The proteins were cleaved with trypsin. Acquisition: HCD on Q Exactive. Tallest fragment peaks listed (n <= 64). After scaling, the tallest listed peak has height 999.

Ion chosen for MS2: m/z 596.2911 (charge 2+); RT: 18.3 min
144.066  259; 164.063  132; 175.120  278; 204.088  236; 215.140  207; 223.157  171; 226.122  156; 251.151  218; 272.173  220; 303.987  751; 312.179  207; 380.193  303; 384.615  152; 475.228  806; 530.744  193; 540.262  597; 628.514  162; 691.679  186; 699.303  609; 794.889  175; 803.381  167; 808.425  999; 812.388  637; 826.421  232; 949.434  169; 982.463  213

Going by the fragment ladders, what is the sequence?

The precursor's neutral mass is 1190.568 Da, given m/z 596.2911 and charge 2+.

y-ion series, C-terminus onward, starting at 19.018 (water plus a proton):
y1 175.120: +156.102 = R
y2 312.179: +137.059 = H
y 699.303: +387.124 = a gap, left open
y 812.388: +113.085 = L/I
y 949.434: +137.046 = H
Remainder from the last y ion to MH+: 242.14 = maybe E + L/I, or K + N; order not shown

The steps fix {242.14}HL{387.124}HR, where a mass stands for residues that they leave open. L is written for L/I.

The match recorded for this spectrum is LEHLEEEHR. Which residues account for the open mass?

242.14 = LE (calculated 242.127)
387.124 = EEE (calculated 387.128)
Whole peptide: calculated 1190.568 Da, measured 1190.568.

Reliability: 99%
Ions assigned:
175.12: y1
312.18: y2
699.30: y5
812.39: y6
949.43: y7
475.23: y7(2+)
380.19: b3
530.74: y8-18(2+)
215.14: a2
223.16: HL-28 internal
251.15: HL internal